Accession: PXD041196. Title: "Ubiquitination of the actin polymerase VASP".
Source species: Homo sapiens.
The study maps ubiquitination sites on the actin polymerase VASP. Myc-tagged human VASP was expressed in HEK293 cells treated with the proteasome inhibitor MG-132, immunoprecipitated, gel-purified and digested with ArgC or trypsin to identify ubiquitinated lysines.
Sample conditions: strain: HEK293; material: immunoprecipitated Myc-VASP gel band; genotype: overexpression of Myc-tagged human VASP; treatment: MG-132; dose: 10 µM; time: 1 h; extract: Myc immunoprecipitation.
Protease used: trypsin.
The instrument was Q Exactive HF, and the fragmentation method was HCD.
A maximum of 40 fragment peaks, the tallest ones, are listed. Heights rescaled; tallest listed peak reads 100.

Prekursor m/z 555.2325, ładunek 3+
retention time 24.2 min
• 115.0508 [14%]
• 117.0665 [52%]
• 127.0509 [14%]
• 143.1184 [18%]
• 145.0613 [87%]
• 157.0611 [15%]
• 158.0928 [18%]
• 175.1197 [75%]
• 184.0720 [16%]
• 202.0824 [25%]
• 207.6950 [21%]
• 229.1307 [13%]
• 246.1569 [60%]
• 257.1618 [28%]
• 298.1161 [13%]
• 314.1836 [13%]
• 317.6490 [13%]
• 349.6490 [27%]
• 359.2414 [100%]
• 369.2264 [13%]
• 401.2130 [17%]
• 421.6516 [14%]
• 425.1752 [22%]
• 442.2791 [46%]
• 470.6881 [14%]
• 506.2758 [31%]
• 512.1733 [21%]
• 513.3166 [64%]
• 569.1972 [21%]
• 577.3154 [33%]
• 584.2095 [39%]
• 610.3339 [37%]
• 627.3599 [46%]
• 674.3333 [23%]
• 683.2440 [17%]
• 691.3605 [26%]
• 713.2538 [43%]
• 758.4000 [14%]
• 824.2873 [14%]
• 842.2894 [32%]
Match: SGGGGLMEEMNAM(ox)LAR plus an aluminium ion in place of three protons (+23.958 Da), site not determined
Confidence: high
Competing matches: none
From protein: Vasodilator-stimulated phosphoprotein (VASP, P50552) | Position in protein: 258-273
What each peak is:
• 115.0508 [14%] = GG internal
• 117.0665 [52%] = a2
• 127.0509 [14%] = b2-H2O
• 143.1184 [18%] = ?
• 145.0613 [87%] = b2
• 157.0611 [15%] = ?
• 158.0928 [18%] = y1-NH3
• 175.1197 [75%] = y1
• 184.0720 [16%] = b3-H2O
• 202.0824 [25%] = b3
• 207.6950 [21%] = ?
• 229.1307 [13%] = y2-NH3
• 246.1569 [60%] = y2
• 257.1618 [28%] = ?
• 298.1161 [13%] = b5-H2O
• 314.1836 [13%] = ?
• 317.6490 [13%] = ?
• 349.6490 [27%] = ?
• 359.2414 [100%] = y3
• 369.2264 [13%] = ?
• 401.2130 [17%] = ?
• 421.6516 [14%] = ?
• 425.1752 [22%] = ?
• 442.2791 [46%] = y4-CH4SO
• 470.6881 [14%] = ?
• 506.2758 [31%] = y4
• 512.1733 [21%] = ?
• 513.3166 [64%] = y5-CH4SO
• 569.1972 [21%] = ?
• 577.3154 [33%] = y5
• 584.2095 [39%] = ?
• 610.3339 [37%] = ?
• 627.3599 [46%] = y6-CH4SO
• 674.3333 [23%] = y6-NH3
• 683.2440 [17%] = ?
• 691.3605 [26%] = y6
• 713.2538 [43%] = b8
• 758.4000 [14%] = y7-CH4SO
• 824.2873 [14%] = b9-H2O
• 842.2894 [32%] = b9